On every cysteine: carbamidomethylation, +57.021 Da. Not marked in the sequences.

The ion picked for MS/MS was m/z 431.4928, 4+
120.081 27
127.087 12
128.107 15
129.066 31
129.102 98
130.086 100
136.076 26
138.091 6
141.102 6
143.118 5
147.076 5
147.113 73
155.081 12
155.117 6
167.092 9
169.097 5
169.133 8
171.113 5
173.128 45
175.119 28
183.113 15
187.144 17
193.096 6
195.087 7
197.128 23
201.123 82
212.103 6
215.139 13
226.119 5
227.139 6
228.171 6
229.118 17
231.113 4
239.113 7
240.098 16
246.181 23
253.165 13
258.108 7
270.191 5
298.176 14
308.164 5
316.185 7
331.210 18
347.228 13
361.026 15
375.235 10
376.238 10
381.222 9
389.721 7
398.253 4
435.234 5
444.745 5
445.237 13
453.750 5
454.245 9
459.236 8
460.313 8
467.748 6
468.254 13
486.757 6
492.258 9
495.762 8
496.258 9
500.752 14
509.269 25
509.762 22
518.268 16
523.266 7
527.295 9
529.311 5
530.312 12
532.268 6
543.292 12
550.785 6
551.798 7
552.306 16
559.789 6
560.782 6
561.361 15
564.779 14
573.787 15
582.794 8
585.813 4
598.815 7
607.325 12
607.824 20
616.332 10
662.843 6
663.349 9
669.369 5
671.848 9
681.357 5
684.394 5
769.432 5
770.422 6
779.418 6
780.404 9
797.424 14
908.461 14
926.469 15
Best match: VEQLRPGTSGHTLTVK
Est. probability: 90%
Lower-ranked matches: none in contention
Modifications: none; Theoretical neutral mass: 1721.9424 Da; Precursor error: -0.2 ppm; Backbone bonds with an ion: 6 of 15; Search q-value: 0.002; Neutral mass: 1721.942 Da; Order taken from the database: V1-E2, Q3-H11
Marked peaks:
- y1-NH3, 130.086
- y1-H2O, 129.102
- a2, 201.123
- y1, 147.113
- y2, 246.181
- b2, 229.118
- y5, 561.361
- internal TLT-H2O, 298.176
- y3, 347.228
- b15-NH3++, 780.404
- internal EQLR, 527.295
- y10-NH3++, 492.258
- y4, 460.313
- internal TLT, 316.185
- y2-H2O, 228.171
- internal QLR, 398.253

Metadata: Protease: trypsin. Precursor fragmentation: HCD.